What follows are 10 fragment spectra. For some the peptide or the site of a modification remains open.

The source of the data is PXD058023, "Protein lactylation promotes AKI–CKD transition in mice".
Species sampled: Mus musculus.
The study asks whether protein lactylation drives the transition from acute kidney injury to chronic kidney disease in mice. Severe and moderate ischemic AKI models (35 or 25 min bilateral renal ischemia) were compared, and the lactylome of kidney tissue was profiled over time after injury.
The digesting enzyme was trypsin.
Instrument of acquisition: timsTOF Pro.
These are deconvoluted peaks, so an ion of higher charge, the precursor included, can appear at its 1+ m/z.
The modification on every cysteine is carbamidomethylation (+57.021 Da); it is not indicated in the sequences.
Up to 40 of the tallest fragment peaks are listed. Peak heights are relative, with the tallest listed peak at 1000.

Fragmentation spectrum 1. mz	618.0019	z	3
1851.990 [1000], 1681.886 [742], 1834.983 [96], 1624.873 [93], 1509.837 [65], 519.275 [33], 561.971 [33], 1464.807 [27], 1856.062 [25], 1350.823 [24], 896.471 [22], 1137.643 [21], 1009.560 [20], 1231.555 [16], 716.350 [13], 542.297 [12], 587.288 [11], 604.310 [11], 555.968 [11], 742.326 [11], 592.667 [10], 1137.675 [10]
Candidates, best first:
  GLGDCLVKIYK[hydroxyisobutyryl]SDGIK (low)
Precursor neutral mass: 1850.984 Da
Fragment annotation:
1851.990 [1000] (prec), 1681.886 [742] (y14), 1834.983 [96] (n/a), 1624.873 [93] (y13), 1509.837 [65] (y12), 519.275 [33] (y5), 561.971 [33] (n/a), 1464.807 [27] (n/a), 1856.062 [25] (n/a), 1350.823 [24] (n/a), 896.471 [22] (y7), 1137.643 [21] (y9), 1009.560 [20] (y8), 1231.555 [16] (n/a), 716.350 [13] (n/a), 542.297 [12] (y13+++), 587.288 [11] (n/a), 604.310 [11] (n/a), 555.968 [11] (n/a), 742.326 [11] (n/a), 592.667 [10] (n/a), 1137.675 [10] (n/a)

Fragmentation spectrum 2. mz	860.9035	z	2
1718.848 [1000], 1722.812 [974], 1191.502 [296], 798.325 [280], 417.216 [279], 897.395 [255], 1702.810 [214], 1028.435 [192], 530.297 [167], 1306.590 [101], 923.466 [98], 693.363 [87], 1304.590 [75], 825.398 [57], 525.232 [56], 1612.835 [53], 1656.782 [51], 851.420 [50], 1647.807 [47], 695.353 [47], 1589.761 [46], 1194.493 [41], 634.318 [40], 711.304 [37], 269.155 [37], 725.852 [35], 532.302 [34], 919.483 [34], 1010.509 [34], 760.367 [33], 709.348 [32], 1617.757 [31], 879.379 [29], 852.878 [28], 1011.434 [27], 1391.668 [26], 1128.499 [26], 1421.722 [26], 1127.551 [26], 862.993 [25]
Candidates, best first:
  MAK[hydroxyisobutyryl]LYMVSDASGSM[Oxidation]K (fairly high)
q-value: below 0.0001; Protein match: Scinderin (Scin, Q60604); Protein positions: 248-262; Precursor neutral mass: 1719.792 Da
Fragment annotation:
1718.848 [1000] (n/a), 1722.812 [974] (n/a), 1191.502 [296] (y11), 798.325 [280] (y8), 417.216 [279] (b3), 897.395 [255] (y9), 1702.810 [214] (n/a), 1028.435 [192] (y10), 530.297 [167] (b4), 1306.590 [101] (n/a), 923.466 [98] (b7), 693.363 [87] (b5), 1304.590 [75] (y12), 825.398 [57] (n/a), 525.232 [56] (y5), 1612.835 [53] (n/a), 1656.782 [51] (n/a), 851.420 [50] (n/a), 1647.807 [47] (n/a), 695.353 [47] (n/a), 1589.761 [46] (y14), 1194.493 [41] (n/a), 634.318 [40] (n/a), 711.304 [37] (y7), 269.155 [37] (n/a), 725.852 [35] (n/a), 532.302 [34] (n/a), 919.483 [34] (n/a), 1010.509 [34] (b8), 760.367 [33] (n/a), 709.348 [32] (n/a), 1617.757 [31] (n/a), 879.379 [29] (y9-H2O), 852.878 [28] (n/a), 1011.434 [27] (n/a), 1391.668 [26] (n/a), 1128.499 [26] (n/a), 1421.722 [26] (n/a), 1127.551 [26] (n/a), 862.993 [25] (n/a)

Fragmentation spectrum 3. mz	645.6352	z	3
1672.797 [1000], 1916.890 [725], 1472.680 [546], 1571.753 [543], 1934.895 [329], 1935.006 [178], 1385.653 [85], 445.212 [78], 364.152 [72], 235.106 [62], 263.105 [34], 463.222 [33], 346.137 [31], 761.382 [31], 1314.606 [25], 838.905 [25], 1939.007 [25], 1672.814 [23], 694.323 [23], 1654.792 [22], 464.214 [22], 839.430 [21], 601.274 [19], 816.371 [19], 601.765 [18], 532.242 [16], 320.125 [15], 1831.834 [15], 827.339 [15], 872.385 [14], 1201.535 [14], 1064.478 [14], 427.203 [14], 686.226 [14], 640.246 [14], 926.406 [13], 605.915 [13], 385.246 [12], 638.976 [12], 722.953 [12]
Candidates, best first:
  DFTVSALHGDMDQK[hydroxyisobutyryl]ER (fairly high)
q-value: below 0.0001; Protein match: Eukaryotic initiation factor 4A-II (Eif4a2, P10630); Protein positions: 297-312; Precursor neutral mass: 1933.884 Da
Fragment annotation:
1672.797 [1000] (y14), 1916.890 [725] (n/a), 1472.680 [546] (y12), 1571.753 [543] (y13), 1934.895 [329] (prec), 1935.006 [178] (n/a), 1385.653 [85] (y11), 445.212 [78] (b4-H2O), 364.152 [72] (b3), 235.106 [62] (a2), 263.105 [34] (b2), 463.222 [33] (b4), 346.137 [31] (b3-H2O), 761.382 [31] (y5), 1314.606 [25] (y10), 838.905 [25] (n/a), 1939.007 [25] (n/a), 1672.814 [23] (n/a), 694.323 [23] (n/a), 1654.792 [22] (y14-H2O), 464.214 [22] (n/a), 839.430 [21] (n/a), 601.274 [19] (y9++), 816.371 [19] (b14++), 601.765 [18] (n/a), 532.242 [16] (b5-H2O), 320.125 [15] (n/a), 1831.834 [15] (n/a), 827.339 [15] (n/a), 872.385 [14] (b15-NH3++), 1201.535 [14] (y9), 1064.478 [14] (y8), 427.203 [14] (n/a), 686.226 [14] (n/a), 640.246 [14] (n/a), 926.406 [13] (n/a), 605.915 [13] (n/a), 385.246 [12] (n/a), 638.976 [12] (n/a), 722.953 [12] (n/a)

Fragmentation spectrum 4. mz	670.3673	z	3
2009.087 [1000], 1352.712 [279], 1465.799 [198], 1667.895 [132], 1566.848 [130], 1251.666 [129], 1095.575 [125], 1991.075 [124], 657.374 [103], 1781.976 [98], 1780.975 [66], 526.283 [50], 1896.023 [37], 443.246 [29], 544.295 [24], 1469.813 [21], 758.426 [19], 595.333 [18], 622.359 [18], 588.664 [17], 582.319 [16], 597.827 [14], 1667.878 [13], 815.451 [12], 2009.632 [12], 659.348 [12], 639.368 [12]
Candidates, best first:
  LDITTLTGVPEEHIK[hydroxyisobutyryl]TR (fairly high)
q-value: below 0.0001; Protein match: NADH dehydrogenase [ubiquinone] iron-sulfur protein 4, mitochondrial (Ndufs4, Q9CXZ1); Protein positions: 59-75; Precursor neutral mass: 2008.080 Da
Fragment annotation:
2009.087 [1000] (prec), 1352.712 [279] (y11), 1465.799 [198] (y12), 1667.895 [132] (y14), 1566.848 [130] (y13), 1251.666 [129] (y10), 1095.575 [125] (y8), 1991.075 [124] (n/a), 657.374 [103] (b6), 1781.976 [98] (y15 isotope), 1780.975 [66] (y15), 526.283 [50] (b5-H2O), 1896.023 [37] (y16), 443.246 [29] (b4), 544.295 [24] (b5), 1469.813 [21] (n/a), 758.426 [19] (b7), 595.333 [18] (n/a), 622.359 [18] (n/a), 588.664 [17] (n/a), 582.319 [16] (n/a), 597.827 [14] (y9++), 1667.878 [13] (n/a), 815.451 [12] (b8), 2009.632 [12] (n/a), 659.348 [12] (n/a), 639.368 [12] (b6-H2O)

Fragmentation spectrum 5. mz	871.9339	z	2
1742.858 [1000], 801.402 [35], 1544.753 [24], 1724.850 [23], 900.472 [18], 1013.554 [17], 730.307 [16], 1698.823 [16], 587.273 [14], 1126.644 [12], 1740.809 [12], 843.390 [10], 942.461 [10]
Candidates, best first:
  TPCEEILVK[hydroxyisobutyryl]HMGSR (low)
Precursor neutral mass: 1741.853 Da
Fragment annotation:
1742.858 [1000] (prec), 801.402 [35] (y6), 1544.753 [24] (y12), 1724.850 [23] (n/a), 900.472 [18] (y7), 1013.554 [17] (y8), 730.307 [16] (b6), 1698.823 [16] (n/a), 587.273 [14] (y5), 1126.644 [12] (y9), 1740.809 [12] (n/a), 843.390 [10] (b7), 942.461 [10] (b8)

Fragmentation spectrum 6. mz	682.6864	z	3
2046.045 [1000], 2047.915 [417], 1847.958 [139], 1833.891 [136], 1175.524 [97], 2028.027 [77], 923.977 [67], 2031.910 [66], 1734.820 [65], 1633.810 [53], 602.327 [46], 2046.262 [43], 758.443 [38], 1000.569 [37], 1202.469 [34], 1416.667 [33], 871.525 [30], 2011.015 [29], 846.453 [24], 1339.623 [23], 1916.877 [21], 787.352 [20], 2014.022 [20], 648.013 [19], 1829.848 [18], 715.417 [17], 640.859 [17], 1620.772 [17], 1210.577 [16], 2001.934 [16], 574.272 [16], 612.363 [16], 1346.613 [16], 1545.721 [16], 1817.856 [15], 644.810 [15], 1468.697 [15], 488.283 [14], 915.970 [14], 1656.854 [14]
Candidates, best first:
  AQK[hydroxyisobutyryl]DEEKMEIQEIQLK (very low)
Precursor neutral mass: 2045.037 Da
Fragment annotation:
2046.045 [1000] (prec), 2047.915 [417] (n/a), 1847.958 [139] (n/a), 1833.891 [136] (n/a), 1175.524 [97] (b9), 2028.027 [77] (n/a), 923.977 [67] (y14++), 2031.910 [66] (n/a), 1734.820 [65] (n/a), 1633.810 [53] (n/a), 602.327 [46] (n/a), 2046.262 [43] (n/a), 758.443 [38] (y6), 1000.569 [37] (y8), 1202.469 [34] (n/a), 1416.667 [33] (b11), 871.525 [30] (y7), 2011.015 [29] (n/a), 846.453 [24] (n/a), 1339.623 [23] (n/a), 1916.877 [21] (n/a), 787.352 [20] (b6), 2014.022 [20] (n/a), 648.013 [19] (n/a), 1829.848 [18] (n/a), 715.417 [17] (n/a), 640.859 [17] (n/a), 1620.772 [17] (n/a), 1210.577 [16] (n/a), 2001.934 [16] (n/a), 574.272 [16] (n/a), 612.363 [16] (n/a), 1346.613 [16] (n/a), 1545.721 [16] (b12), 1817.856 [15] (n/a), 644.810 [15] (b10++), 1468.697 [15] (n/a), 488.283 [14] (n/a), 915.970 [14] (n/a), 1656.854 [14] (n/a)

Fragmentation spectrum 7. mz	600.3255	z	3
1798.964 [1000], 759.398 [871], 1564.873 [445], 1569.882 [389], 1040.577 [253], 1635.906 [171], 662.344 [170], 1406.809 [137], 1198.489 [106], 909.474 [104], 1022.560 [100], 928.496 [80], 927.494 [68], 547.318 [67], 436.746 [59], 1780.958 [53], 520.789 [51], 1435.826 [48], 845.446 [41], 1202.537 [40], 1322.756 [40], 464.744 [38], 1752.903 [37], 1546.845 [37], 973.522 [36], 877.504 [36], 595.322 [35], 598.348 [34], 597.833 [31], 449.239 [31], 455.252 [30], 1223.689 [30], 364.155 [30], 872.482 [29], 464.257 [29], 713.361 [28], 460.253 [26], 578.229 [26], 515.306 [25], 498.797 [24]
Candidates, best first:
  YAEIVHLTLPDGTK[hydroxyisobutyryl]R (fairly high)
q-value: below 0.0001; Protein match: V-type proton ATPase subunit B, brain isoform (Atp6v1b2, P62814); Protein positions: 68-82; Precursor neutral mass: 1797.955 Da
Fragment annotation:
1798.964 [1000] (prec), 759.398 [871] (y6), 1564.873 [445] (y13), 1569.882 [389] (n/a), 1040.577 [253] (b9), 1635.906 [171] (y14), 662.344 [170] (y5), 1406.809 [137] (n/a), 1198.489 [106] (n/a), 909.474 [104] (b8-H2O), 1022.560 [100] (b9-H2O), 928.496 [80] (n/a), 927.494 [68] (b8), 547.318 [67] (y4), 436.746 [59] (y7++), 1780.958 [53] (n/a), 520.789 [51] (b9++), 1435.826 [48] (y12), 845.446 [41] (n/a), 1202.537 [40] (n/a), 1322.756 [40] (y11), 464.744 [38] (n/a), 1752.903 [37] (n/a), 1546.845 [37] (y13-H2O), 973.522 [36] (y8), 877.504 [36] (n/a), 595.322 [35] (n/a), 598.348 [34] (n/a), 597.833 [31] (n/a), 449.239 [31] (n/a), 455.252 [30] (b8-H2O++), 1223.689 [30] (y10), 364.155 [30] (b3), 872.482 [29] (y7), 464.257 [29] (b8++), 713.361 [28] (b6), 460.253 [26] (n/a), 578.229 [26] (n/a), 515.306 [25] (n/a), 498.797 [24] (n/a)

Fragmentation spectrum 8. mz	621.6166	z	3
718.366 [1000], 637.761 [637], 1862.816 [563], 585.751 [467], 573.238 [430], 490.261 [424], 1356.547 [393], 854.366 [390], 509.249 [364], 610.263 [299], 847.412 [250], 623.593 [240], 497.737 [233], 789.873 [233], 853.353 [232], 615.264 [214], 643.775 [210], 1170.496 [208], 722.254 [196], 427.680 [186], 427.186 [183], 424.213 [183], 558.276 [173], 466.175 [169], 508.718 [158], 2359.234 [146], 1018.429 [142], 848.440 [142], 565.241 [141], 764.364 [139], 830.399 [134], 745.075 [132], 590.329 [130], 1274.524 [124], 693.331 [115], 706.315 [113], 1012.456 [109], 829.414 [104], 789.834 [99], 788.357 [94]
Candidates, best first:
  HELQANCYEEVK[Lactyl]DR (low)
Precursor neutral mass: 1861.828 Da
Fragment annotation:
718.366 [1000] (y5), 637.761 [637] (b10++), 1862.816 [563] (n/a), 585.751 [467] (y8++), 573.238 [430] (b9++), 490.261 [424] (y3), 1356.547 [393] (b11-NH3), 854.366 [390] (n/a), 509.249 [364] (n/a), 610.263 [299] (n/a), 847.412 [250] (y6), 623.593 [240] (n/a), 497.737 [233] (n/a), 789.873 [233] (y12-H2O++), 853.353 [232] (b7), 615.264 [214] (n/a), 643.775 [210] (n/a), 1170.496 [208] (y8), 722.254 [196] (n/a), 427.680 [186] (n/a), 427.186 [183] (b7++), 424.213 [183] (y6++), 558.276 [173] (int. EEVK[Lactyl]), 466.175 [169] (n/a), 508.718 [158] (b8++), 2359.234 [146] (n/a), 1018.429 [142] (n/a), 848.440 [142] (n/a), 565.241 [141] (n/a), 764.364 [139] (n/a), 830.399 [134] (y6-NH3), 745.075 [132] (n/a), 590.329 [130] (n/a), 1274.524 [124] (b10), 693.331 [115] (b6), 706.315 [113] (n/a), 1012.456 [109] (n/a), 829.414 [104] (y6-H2O), 789.834 [99] (n/a), 788.357 [94] (n/a)

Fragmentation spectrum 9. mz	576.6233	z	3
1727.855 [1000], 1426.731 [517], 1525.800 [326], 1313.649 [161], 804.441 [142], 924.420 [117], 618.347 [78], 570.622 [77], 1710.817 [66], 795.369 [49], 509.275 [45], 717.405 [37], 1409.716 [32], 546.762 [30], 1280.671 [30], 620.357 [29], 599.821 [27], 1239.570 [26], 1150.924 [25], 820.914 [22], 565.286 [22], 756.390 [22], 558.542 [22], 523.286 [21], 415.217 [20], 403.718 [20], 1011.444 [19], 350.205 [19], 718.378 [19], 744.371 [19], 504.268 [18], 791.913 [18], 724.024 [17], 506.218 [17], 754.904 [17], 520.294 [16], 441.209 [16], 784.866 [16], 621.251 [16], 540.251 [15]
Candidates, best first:
  SDVIDHWASVEK[hydroxyisobutyryl]AGK (medium)
  SDVIDHWASVEKAGK[hydroxyisobutyryl] (very low)
Too few site-determining ions to place the modification firmly.
Protein match: Acyl-coenzyme A synthetase ACSM2, mitochondrial (Acsm2, Q8K0L3); Protein positions: 48-62; Precursor neutral mass: 1726.848 Da
Fragment annotation, taking the likeliest candidate:
1727.855 [1000] (prec), 1426.731 [517] (y12), 1525.800 [326] (y13), 1313.649 [161] (y11), 804.441 [142] (y7), 924.420 [117] (b8), 618.347 [78] (y5), 570.622 [77] (prec-H2O+++), 1710.817 [66] (n/a), 795.369 [49] (n/a), 509.275 [45] (y13+++), 717.405 [37] (y6), 1409.716 [32] (y12-NH3), 546.762 [30] (b10-H2O++), 1280.671 [30] (n/a), 620.357 [29] (n/a), 599.821 [27] (y10++), 1239.570 [26] (b11), 1150.924 [25] (n/a), 820.914 [22] (y14++), 565.286 [22] (n/a), 756.390 [22] (n/a), 558.542 [22] (n/a), 523.286 [21] (n/a), 415.217 [20] (b4), 403.718 [20] (n/a), 1011.444 [19] (b9), 350.205 [19] (y6-H2O++), 718.378 [19] (n/a), 744.371 [19] (n/a), 504.268 [18] (n/a), 791.913 [18] (n/a), 724.024 [17] (n/a), 506.218 [17] (n/a), 754.904 [17] (y13-NH3++), 520.294 [16] (n/a), 441.209 [16] (n/a), 784.866 [16] (n/a), 621.251 [16] (n/a), 540.251 [15] (n/a)

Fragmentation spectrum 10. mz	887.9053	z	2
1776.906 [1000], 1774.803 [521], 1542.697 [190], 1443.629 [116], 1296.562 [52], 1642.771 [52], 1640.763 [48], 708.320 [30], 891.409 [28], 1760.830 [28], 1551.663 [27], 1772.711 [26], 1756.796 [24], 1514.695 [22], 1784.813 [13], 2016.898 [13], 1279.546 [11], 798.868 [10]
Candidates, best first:
  HAHGDQYK[Lactyl]ATDFVVD (low)
Precursor neutral mass: 1773.796 Da
Fragment annotation:
1776.906 [1000] (n/a), 1774.803 [521] (prec), 1542.697 [190] (b13), 1443.629 [116] (b12), 1296.562 [52] (b11), 1642.771 [52] (n/a), 1640.763 [48] (n/a), 708.320 [30] (n/a), 891.409 [28] (n/a), 1760.830 [28] (n/a), 1551.663 [27] (n/a), 1772.711 [26] (n/a), 1756.796 [24] (n/a), 1514.695 [22] (a13), 1784.813 [13] (n/a), 2016.898 [13] (n/a), 1279.546 [11] (b11-NH3), 798.868 [10] (n/a)